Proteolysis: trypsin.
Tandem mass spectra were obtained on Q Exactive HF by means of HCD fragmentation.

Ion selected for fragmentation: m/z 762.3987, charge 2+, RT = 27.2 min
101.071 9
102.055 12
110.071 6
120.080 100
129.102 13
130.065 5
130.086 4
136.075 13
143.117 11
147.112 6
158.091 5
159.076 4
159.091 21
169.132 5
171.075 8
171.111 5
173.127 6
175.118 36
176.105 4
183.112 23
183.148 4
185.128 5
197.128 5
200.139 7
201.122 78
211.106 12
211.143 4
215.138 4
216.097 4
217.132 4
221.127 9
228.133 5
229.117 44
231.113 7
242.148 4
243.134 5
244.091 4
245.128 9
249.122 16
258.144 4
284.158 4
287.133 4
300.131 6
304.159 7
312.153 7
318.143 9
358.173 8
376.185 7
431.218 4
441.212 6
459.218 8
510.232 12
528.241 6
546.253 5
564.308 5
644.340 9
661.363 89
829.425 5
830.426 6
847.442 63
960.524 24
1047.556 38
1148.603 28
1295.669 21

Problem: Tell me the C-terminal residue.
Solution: Arginine, R.

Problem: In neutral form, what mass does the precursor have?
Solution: M = (m/z − 1.00728) × 2 = 1522.783 Da.

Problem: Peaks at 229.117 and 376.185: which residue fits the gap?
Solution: Delta = 147.068; match: phenylalanine (F) (residue mass 147.068).

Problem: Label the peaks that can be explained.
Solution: y1 175.118; y2 304.159; y4 564.308; y5 661.363; y6 847.442; y7 960.524; y8 1047.556; y9 1148.603; y10 1295.669; b2 229.117; b3 376.185; y1-NH3 158.091; y2-NH3 287.133; y5-NH3 644.340; y6-H2O 829.425; b2-H2O 211.106; b3-H2O 358.173; b4-H2O 459.218; b5-H2O 546.253; a1 102.055; a2 201.122; int IE-CO 215.138; int PF-CO 217.132; int FT-CO 221.127; int FT-H2O 231.113; int IE 243.134; int PF 245.128; int FT 249.122; immonium F 120.080; immonium W 159.091

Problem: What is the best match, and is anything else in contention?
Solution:
1) EVFTSLWPFIER	99%

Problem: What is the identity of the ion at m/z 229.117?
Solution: The identity of the m/z 229.117 peak is b2: the first 2 residues (EV), charge 1+.

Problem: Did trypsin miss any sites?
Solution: None.

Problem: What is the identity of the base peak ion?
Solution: m/z 120.080, ion immonium F, the immonium ion of phenylalanine.